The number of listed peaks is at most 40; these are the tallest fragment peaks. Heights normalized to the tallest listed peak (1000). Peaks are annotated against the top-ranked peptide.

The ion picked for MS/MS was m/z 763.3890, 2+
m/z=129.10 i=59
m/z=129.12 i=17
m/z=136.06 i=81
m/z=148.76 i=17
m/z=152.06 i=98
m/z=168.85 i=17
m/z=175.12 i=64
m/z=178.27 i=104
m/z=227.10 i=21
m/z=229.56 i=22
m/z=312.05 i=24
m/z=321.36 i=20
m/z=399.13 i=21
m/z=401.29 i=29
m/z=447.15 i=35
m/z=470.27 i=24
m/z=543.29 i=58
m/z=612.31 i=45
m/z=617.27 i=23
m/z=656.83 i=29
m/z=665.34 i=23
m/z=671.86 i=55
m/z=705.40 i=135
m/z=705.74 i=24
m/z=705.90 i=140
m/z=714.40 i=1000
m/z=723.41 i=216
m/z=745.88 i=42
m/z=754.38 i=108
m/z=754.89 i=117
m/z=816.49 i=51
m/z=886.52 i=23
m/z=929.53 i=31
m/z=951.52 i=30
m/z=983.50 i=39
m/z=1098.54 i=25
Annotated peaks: no ion series assigned
Leading candidate: not identified

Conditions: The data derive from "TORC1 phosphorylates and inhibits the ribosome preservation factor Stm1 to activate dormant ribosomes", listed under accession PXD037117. Species in the dataset: Saccharomyces cerevisiae and Homo sapiens. MS used: Orbitrap Fusion Lumos.